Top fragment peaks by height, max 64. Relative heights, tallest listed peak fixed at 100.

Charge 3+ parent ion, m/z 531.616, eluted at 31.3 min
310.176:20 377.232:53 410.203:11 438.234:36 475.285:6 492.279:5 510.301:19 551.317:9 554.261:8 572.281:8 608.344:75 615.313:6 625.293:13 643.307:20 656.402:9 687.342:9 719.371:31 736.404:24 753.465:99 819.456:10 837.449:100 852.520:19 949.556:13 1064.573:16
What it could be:
1. VAASEAGGITQGIGAYK	0.99
Modified residues: none | Calculated mass: 1591.8206 Da | Cleavages seen: 8 of 16 | Observed mass: 1591.826 Da | Order not fixed by the main ion series: V1-A6, G14-A15, Y16-K17
Peak identities:
310.176 20 y2
377.232 53 unassigned
410.203 11 unassigned
438.234 36 y4
475.285 6 unassigned
492.279 5 unassigned
510.301 19 unassigned
551.317 9 y5
554.261 8 unassigned
572.281 8 unassigned
608.344 75 y6
615.313 6 a8
625.293 13 b8-H2O
643.307 20 b8
656.402 9 unassigned
687.342 9 unassigned
719.371 31 y7-NH3
736.404 24 y7
753.465 99 unassigned
819.456 10 unassigned
837.449 100 y8
852.520 19 unassigned
949.556 13 unassigned
1064.573 16 y11

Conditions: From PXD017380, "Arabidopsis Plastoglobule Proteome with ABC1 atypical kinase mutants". Species: Arabidopsis thaliana. Sample details: strain: Col-0; time: 2.5 weeks growth; medium: soil, 16 hour photoperiod. Protease: trypsin. Which instrument? Q Exactive.